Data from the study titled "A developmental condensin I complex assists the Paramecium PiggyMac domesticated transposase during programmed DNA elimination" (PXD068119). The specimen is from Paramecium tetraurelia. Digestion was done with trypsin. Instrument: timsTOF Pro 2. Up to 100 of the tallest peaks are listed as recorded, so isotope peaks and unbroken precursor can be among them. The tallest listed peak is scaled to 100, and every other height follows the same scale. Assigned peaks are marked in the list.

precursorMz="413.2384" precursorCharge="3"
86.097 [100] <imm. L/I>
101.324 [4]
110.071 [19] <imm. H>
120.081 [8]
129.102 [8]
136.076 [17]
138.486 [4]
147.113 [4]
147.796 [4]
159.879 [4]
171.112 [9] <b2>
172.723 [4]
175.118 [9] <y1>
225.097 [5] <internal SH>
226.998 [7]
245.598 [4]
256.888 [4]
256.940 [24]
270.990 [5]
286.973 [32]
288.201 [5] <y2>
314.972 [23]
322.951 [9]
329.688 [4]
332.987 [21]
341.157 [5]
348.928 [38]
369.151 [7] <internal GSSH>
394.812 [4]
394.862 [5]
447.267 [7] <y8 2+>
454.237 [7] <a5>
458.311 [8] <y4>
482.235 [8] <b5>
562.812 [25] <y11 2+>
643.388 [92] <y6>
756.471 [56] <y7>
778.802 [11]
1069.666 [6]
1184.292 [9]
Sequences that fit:
1) LGSSHLGQAVLR	0.99
PTMs: none
Calculated mass: 1236.6939 Da
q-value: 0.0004
Taxon: Paramecium tetraurelia
Measured neutral mass: 1236.693 Da
Order not fixed by the main ion series: G7-Q8, A9-V10